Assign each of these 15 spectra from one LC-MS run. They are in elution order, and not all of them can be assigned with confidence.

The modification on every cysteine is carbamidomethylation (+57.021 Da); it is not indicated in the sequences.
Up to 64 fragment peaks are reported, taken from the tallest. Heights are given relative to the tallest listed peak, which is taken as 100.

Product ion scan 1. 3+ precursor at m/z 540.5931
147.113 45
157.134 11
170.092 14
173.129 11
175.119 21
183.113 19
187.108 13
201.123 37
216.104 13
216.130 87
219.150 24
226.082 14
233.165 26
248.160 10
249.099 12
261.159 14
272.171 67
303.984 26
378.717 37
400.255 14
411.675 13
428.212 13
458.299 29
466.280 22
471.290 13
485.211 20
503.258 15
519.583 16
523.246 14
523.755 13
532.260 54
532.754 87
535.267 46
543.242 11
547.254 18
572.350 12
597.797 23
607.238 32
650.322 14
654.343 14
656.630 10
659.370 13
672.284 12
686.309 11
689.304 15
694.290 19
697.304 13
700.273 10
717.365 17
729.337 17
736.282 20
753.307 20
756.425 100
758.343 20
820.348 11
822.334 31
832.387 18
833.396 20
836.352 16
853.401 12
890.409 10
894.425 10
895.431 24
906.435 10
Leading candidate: KSEM[Oxidation]DEQPSNPITK
Posterior probability: 99%
Not ruled out: none
Molecular formula: C66H110N18O27S | Calculated monoisotopic mass: 1618.7509 Da | Error: +4.1 ppm | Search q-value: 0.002
Ion assignments: {"y1": 147.113, "y2": 248.160, "y4": 458.299, "y6": 659.370, "y7": 756.425, "y7++": 378.717, "b5": 607.238, "b6": 736.282, "b4-CH4SO": 428.212, "b5-CH4SO": 543.242, "b6-CH4SO": 672.284}

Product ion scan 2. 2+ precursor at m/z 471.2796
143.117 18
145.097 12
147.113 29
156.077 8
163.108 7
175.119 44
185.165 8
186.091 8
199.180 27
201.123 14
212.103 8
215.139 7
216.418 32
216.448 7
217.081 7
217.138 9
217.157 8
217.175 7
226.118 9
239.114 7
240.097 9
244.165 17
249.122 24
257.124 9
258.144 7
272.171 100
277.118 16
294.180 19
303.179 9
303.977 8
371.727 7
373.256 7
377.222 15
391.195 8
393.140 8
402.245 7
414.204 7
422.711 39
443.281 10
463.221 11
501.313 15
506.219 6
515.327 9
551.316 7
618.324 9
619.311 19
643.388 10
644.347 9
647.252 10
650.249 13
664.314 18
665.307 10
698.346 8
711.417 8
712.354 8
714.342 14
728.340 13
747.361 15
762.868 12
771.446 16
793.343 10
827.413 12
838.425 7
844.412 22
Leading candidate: AVQQLVQR
Posterior probability: 90%
Not ruled out: none
Molecular formula: C40H72N14O12 | Calculated monoisotopic mass: 940.5454 Da | Error: -0.8 ppm | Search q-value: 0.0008
Ion assignments: {"y1": 175.119, "y2": 303.179, "y3": 402.245, "y4": 515.327, "y5": 643.388, "y6": 771.446, "a2": 143.117}

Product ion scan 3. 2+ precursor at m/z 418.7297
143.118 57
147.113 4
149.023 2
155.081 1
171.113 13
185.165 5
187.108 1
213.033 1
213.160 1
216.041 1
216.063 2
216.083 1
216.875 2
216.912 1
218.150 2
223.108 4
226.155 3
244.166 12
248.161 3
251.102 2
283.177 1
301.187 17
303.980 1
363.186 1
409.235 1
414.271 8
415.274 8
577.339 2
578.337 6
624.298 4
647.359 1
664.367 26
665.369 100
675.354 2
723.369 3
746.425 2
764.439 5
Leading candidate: IVNFDTK
Posterior probability: 90%
Not ruled out: none
Molecular formula: C38H61N9O12 | Calculated monoisotopic mass: 835.4440 Da | Error: +1.0 ppm | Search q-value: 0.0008
Ion assignments: {"y1": 147.113, "y2": 248.161, "y3": 363.186, "y5": 624.298, "y6": 723.369, "b2": 213.160, "a2": 185.165}

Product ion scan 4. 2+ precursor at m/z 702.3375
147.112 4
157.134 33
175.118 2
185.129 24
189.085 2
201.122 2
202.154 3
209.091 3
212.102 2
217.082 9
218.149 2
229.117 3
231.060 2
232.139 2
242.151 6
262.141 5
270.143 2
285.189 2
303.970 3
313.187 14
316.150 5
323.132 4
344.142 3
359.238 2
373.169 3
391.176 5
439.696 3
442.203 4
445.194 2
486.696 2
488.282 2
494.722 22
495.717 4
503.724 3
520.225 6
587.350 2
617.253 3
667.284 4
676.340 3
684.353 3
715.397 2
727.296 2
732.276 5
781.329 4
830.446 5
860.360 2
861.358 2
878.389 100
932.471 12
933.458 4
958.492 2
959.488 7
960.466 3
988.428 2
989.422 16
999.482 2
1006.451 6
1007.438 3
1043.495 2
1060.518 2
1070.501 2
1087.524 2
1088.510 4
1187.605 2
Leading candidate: DDLQGAQSEIEAK
Posterior probability: 90%
Not ruled out: none
Molecular formula: C57H94N16O25 | Calculated monoisotopic mass: 1402.6576 Da | Error: +2.0 ppm | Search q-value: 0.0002
Ion assignments: {"y1": 147.112, "y2": 218.149, "y6": 676.340, "y9": 932.471, "y10": 1060.518, "b2": 231.060, "b3": 344.142, "y2-NH3": 201.122, "y10-NH3": 1043.495, "a3": 316.150}

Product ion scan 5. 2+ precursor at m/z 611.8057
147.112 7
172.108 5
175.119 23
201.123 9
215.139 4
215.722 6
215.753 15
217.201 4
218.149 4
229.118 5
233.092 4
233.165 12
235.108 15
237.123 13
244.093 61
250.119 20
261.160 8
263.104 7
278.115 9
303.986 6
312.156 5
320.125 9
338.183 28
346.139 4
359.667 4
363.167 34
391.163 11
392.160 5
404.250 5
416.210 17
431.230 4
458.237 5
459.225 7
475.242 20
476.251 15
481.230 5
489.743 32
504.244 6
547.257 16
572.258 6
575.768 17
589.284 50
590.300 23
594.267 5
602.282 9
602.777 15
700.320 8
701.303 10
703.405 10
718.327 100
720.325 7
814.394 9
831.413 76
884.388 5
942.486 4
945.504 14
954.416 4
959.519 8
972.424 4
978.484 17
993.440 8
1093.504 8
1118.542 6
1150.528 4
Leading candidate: NYNQLADSVAK
Posterior probability: 90%
Not ruled out: none
Molecular formula: C52H83N15O19 | Calculated monoisotopic mass: 1221.5990 Da | Error: -1.7 ppm | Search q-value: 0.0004
Ion assignments: {"y1": 147.112, "y2": 218.149, "y4": 404.250, "y7": 703.405, "y9": 945.504, "b2": 278.115, "b3": 392.160, "y2-NH3": 201.123, "a2": 250.119}

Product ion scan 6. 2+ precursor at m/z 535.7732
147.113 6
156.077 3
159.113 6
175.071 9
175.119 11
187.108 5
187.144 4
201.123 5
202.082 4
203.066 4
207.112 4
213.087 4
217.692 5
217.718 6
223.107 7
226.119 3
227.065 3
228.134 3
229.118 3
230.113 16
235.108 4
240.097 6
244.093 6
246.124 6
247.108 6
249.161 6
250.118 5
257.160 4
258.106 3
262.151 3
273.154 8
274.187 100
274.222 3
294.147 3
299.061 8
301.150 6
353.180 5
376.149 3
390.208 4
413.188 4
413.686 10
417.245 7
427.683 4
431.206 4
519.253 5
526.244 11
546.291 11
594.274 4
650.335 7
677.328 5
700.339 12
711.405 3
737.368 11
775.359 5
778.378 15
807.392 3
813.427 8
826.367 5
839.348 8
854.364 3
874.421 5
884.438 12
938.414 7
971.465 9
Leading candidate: VSFSTSDISK
Posterior probability: 90%
Not ruled out: none
Molecular formula: C46H75N11O18 | Calculated monoisotopic mass: 1069.5292 Da | Error: +2.5 ppm | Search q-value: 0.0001
Ion assignments: {"y1": 147.113, "y6": 650.335, "y7": 737.368, "y8": 884.438, "y9": 971.465, "b2": 187.108, "a2": 159.113}

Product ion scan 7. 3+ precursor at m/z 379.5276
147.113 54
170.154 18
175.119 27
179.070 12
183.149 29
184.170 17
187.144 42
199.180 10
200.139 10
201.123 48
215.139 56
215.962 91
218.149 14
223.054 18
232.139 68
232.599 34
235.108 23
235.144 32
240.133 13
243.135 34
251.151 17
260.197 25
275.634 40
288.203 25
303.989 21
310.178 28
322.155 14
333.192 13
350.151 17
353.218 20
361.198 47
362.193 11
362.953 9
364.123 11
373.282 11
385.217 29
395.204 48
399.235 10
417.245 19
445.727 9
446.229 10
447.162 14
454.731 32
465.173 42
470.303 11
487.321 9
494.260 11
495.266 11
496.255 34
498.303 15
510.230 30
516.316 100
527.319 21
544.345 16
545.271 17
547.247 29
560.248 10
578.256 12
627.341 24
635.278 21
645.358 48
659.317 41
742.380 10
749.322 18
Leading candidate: DLRLEDYGR
Posterior probability: 99%
Not ruled out: none
Molecular formula: C48H77N15O17 | Calculated monoisotopic mass: 1135.5622 Da | Error: -1.1 ppm | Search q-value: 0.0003
Ion assignments: {"y1": 175.119, "y2": 232.139, "y3": 395.204, "y4": 510.230, "y7++": 454.731, "b3": 385.217, "b4": 498.303, "b5": 627.341, "b6": 742.380, "y7-H2O++": 445.727, "a2": 201.123, "RLE internal": 399.235}

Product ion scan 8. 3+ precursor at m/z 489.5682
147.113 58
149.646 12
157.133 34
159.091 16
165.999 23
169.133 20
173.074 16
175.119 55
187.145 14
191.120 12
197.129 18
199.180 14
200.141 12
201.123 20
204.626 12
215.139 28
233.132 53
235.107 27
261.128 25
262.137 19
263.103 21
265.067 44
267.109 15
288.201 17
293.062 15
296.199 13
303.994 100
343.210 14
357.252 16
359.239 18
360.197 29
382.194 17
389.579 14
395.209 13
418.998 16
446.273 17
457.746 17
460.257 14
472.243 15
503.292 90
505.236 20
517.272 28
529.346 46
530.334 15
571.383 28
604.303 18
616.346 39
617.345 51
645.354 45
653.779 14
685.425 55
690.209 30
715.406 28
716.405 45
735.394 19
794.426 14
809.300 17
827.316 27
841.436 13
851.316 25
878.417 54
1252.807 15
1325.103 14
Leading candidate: YYHEEELGSALR
Posterior probability: 90%
Not ruled out: none
Molecular formula: C65H95N17O22 | Calculated monoisotopic mass: 1465.6838 Da | Error: -0.7 ppm | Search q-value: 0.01
Ion assignments: {"y1": 175.119, "y2": 288.201, "y3": 359.239, "y4": 446.273, "y5": 503.292, "b6": 851.316}

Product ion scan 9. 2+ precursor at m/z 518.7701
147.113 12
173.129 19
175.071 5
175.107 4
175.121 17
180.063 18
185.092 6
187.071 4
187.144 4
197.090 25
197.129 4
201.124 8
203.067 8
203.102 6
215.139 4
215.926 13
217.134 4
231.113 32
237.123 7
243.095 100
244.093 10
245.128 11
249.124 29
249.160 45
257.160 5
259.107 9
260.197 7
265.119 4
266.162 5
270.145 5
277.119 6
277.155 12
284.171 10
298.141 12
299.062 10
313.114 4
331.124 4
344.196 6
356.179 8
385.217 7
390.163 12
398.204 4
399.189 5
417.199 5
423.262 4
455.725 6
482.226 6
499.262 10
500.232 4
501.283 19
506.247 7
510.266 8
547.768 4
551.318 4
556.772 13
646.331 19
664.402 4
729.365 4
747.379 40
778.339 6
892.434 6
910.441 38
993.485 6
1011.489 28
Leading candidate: ENELQYLK
Posterior probability: 90%
Not ruled out: none
Molecular formula: C46H73N11O16 | Calculated monoisotopic mass: 1035.5237 Da | Error: +1.9 ppm | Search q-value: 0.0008
Ion assignments: {"y1": 147.113, "y2": 260.197, "y3": 423.262, "y4": 551.318, "y5": 664.402, "b2": 244.093}

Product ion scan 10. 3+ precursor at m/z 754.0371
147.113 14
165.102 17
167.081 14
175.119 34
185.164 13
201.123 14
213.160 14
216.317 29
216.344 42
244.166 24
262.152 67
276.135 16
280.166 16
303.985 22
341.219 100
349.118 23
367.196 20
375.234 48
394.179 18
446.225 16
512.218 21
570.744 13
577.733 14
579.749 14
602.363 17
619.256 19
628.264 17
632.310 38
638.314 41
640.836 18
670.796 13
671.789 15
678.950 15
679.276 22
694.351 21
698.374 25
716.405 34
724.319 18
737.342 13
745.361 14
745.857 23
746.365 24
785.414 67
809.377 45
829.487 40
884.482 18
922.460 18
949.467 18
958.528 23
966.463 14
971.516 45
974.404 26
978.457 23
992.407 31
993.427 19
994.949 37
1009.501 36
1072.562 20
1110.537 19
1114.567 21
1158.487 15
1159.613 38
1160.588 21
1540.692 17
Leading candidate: METTHSFGTPSISVSTQQPPK
Posterior probability: 90%
Not ruled out: none
Molecular formula: C97H154N26O34S | Calculated monoisotopic mass: 2259.0841 Da | Error: +2.4 ppm | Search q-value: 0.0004
Ion assignments: {"y1": 147.113, "y2": 244.166, "y3": 341.219, "y6": 698.374, "y7": 785.414, "y8": 884.482, "y9": 971.516, "b9": 992.407, "b9-H2O": 974.404, "b11-H2O": 1158.487, "b11-H2O++": 579.749}

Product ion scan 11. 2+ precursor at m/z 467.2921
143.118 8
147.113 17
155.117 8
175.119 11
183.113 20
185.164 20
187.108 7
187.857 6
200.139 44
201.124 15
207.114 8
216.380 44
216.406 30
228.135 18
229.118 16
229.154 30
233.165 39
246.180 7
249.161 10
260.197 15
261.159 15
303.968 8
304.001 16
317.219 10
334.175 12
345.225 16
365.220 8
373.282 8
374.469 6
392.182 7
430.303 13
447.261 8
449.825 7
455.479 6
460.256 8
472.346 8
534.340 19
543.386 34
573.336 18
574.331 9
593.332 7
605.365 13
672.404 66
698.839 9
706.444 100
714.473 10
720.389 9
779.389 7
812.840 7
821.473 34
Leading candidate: GGIYAVLLK
Posterior probability: 99%
Not ruled out: none
Molecular formula: C45H76N10O11 | Calculated monoisotopic mass: 932.5695 Da | Error: +0.2 ppm | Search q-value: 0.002
Ion assignments: {"y1": 147.113, "y2": 260.197, "y3": 373.282, "y4": 472.346, "y5": 543.386, "y6": 706.444, "b3": 228.135, "a3": 200.139, "GIY internal": 334.175, "IYAV internal": 447.261}

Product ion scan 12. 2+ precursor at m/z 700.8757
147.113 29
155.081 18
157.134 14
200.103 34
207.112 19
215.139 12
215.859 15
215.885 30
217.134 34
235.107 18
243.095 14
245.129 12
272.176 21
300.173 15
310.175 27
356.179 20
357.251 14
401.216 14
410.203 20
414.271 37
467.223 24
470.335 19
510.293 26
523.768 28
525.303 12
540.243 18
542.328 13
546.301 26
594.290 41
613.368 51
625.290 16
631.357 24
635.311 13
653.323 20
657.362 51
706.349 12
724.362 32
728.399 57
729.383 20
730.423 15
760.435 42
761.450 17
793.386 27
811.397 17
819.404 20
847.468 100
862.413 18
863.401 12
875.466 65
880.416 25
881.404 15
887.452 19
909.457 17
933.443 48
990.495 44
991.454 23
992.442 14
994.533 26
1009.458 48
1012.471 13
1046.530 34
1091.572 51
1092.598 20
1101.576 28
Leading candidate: WLTLSAPEIQDK
Posterior probability: 90%
Not ruled out: none
Molecular formula: C64H101N15O20 | Calculated monoisotopic mass: 1399.7347 Da | Error: +1.5 ppm | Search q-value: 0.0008
Ion assignments: {"y1": 147.113, "y6": 729.383, "y8": 887.452, "y10": 1101.576, "b2": 300.173, "b3": 401.216, "a2": 272.176}
Probably mixed in: GAALDVHESEPFSFAQGPLK [z=3] - b3 200.103, y3 357.251, y4 414.271, y5 542.328, y6 613.368, y7 760.435, b8 793.386, y8 847.468, b9 880.416, y9 994.533, b10 1009.458

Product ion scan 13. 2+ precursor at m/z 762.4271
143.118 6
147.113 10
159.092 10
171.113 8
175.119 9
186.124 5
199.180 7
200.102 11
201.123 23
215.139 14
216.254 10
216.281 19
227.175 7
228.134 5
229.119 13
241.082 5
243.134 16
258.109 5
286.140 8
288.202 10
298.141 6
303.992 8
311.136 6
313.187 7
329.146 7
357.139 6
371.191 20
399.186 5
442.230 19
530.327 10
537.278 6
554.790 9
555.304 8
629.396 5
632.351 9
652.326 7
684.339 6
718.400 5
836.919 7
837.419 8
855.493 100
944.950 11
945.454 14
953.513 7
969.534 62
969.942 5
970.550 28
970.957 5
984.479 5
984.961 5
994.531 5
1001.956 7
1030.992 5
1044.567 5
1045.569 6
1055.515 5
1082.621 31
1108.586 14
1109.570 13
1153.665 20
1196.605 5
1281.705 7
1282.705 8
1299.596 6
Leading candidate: LEQALNPEVLELR
Posterior probability: 99%
Not ruled out: none
Molecular formula: C67H114N18O22 | Calculated monoisotopic mass: 1522.8355 Da | Error: +2.7 ppm | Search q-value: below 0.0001
Ion assignments: {"y1": 175.119, "y2": 288.202, "y4": 530.327, "y5": 629.396, "y7": 855.493, "y8": 969.534, "y9": 1082.621, "y10": 1153.665, "y11": 1281.705, "b2": 243.134, "b3": 371.191, "b4": 442.230, "b5": 555.304, "b9": 994.531, "y11-H2O++": 632.351, "b6-NH3": 652.326, "a2": 215.139, "QA internal": 200.102, "EV-CO internal": 201.123, "LN internal": 228.134, "EV internal": 229.119, "EQ internal": 258.109, "EQA-H2O internal": 311.136, "QAL internal": 313.187, "EQA internal": 329.146, "y11 M+1": 1282.705}

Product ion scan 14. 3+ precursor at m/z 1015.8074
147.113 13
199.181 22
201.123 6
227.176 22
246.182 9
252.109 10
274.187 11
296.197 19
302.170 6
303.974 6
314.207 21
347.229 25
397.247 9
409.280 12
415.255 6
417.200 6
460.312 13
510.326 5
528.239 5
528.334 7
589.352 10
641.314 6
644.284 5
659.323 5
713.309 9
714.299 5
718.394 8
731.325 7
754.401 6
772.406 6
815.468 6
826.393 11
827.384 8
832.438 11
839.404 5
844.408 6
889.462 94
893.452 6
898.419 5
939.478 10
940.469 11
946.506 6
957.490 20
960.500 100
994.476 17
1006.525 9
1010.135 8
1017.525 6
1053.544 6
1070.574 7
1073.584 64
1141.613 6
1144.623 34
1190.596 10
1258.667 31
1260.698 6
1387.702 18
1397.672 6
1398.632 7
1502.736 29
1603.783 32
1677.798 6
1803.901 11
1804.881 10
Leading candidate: HNLCGETEEEM[Oxidation]IRVDILENQVMDVR
Posterior probability: 30%
Not ruled out: HNLCGETEEEMIRVDILENQVM[Oxidation]DVR (30%)
Ion assignments for the leading candidate: {"y2": 274.187, "y23++": 1397.672, "b2": 252.109, "y7-NH3": 844.408, "p-CH4SO+++": 994.476, "p-NH3+++": 1010.135}
Probably mixed in: LISLTDENALAGNEELTVK [z=2] - y1 147.113, b2 227.176, y2 246.182, b3 314.207, y3 347.229, y4 460.312, y5 589.352, y6 718.394, b7 772.406, y7 832.438, y8 889.462, b9 957.490, y9 960.500, b10 1070.574, y10 1073.584, b11 1141.613, y11 1144.623, y12 1258.667, y13 1387.702, y14 1502.736, y15 1603.783, y17 1803.901

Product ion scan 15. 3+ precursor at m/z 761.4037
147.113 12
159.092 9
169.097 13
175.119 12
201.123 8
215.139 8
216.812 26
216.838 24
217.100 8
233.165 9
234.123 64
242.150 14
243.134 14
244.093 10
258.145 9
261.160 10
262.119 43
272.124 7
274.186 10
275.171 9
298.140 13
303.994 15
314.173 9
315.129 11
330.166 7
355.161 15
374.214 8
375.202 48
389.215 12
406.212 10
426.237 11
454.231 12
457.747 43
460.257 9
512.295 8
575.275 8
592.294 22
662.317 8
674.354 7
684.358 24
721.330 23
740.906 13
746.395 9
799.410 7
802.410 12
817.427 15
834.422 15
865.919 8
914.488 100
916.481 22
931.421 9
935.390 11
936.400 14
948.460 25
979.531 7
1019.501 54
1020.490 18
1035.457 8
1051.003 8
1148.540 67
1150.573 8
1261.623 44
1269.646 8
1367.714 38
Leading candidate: VDGAAFLQIPAEGVPAYASLHR
Posterior probability: 90%
Not ruled out: none
Molecular formula: C104H160N28O30 | Calculated monoisotopic mass: 2281.1855 Da | Error: +1.6 ppm | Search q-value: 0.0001
Ion assignments: {"y1": 175.119, "y4": 512.295, "y6": 746.395, "y7": 817.427, "y8": 914.488, "y8++": 457.747, "y13": 1367.714, "y13++": 684.358, "y14++": 740.906, "b3": 272.124, "b7": 674.354, "b8": 802.410, "b13": 1269.646, "DGA internal": 244.093, "PAE internal": 298.140, "DGAA internal": 315.129, "PAEG internal": 355.161, "PAEGV internal": 454.231, "AFLQ internal": 460.257}

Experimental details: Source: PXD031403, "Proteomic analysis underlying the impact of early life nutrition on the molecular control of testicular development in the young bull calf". Sampled organism(s): Bos taurus. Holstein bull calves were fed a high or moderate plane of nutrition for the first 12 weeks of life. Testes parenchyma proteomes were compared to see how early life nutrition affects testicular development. Experimental condition: material: testes parenchyma. Cleaved with trypsin. Instrument: Q Exactive; fragmentation: HCD.